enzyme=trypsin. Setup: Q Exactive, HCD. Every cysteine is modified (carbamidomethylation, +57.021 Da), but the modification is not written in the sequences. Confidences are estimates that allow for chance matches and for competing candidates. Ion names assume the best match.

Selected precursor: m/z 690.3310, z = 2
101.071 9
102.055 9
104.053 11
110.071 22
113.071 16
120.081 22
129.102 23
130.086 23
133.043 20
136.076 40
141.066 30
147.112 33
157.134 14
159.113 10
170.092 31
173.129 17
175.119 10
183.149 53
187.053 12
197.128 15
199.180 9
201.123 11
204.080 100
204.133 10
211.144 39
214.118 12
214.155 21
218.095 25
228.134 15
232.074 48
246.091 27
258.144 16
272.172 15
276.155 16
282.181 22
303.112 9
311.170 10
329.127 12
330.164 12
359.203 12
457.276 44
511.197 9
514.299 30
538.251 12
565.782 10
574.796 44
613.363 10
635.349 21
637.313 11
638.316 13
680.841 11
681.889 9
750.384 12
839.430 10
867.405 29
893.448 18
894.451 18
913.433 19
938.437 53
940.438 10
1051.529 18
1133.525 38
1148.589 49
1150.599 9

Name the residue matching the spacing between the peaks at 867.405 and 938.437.
The gap amounts to 71.032; the matching residue is alanine (A) at residue mass 71.037.

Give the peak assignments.
204.08 a2, 938.44 y8, 1148.59 y10, 232.07 b2, 574.80 y10^2+, 147.11 y1, 867.41 y7, 129.10 y1-H2O, 130.09 y1-NH3, 120.08 immonium F, 282.18 int. APL, 133.04 a1, 1051.53 y9, 276.16 y2, 258.14 y2-H2O, 538.25 y4, 329.13 b3, 330.16 int. TEV, 637.31 y5, 565.78 y10-H2O^2+, 102.06 immonium E

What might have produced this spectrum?
CAPLATEVFDEK
ID confidence: 99%

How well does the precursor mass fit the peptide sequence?
Taking 690.3292 as the calculated m/z, the error equals +2.6 ppm.

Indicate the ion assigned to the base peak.
Ion: a2. m/z: 204.080. Corresponds to the first 2 residues (CA), charge 1+, minus CO.